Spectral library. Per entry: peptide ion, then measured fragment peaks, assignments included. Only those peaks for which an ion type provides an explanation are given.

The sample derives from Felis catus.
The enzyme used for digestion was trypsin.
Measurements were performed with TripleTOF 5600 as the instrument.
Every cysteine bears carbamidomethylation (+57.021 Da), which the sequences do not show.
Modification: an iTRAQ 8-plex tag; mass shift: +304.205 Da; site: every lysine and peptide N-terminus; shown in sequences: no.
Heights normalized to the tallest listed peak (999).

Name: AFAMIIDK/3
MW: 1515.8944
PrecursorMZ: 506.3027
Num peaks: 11
104.053 74 immonium M
305.212 112 tag ion
348.254 48 a1
376.247 604 b1
495.324 190 a2
523.316 609 b2
566.345 483 y2
594.352 999 b3
679.434 105 y3
725.393 548 b4
838.490 47 b5
Posterior probability: 99%

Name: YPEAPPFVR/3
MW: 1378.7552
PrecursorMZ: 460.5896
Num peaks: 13
136.076 416 immonium Y
158.092 150 y1-NH3
175.118 375 y1
257.162 59 y2-NH3
305.210 188 tag ion
421.260 65 y3
440.273 198 a1
468.270 999 b1
518.307 329 y4
598.331 62 y5-NH3
615.370 168 y5
686.404 74 y6
694.367 52 b3
Posterior probability: 99%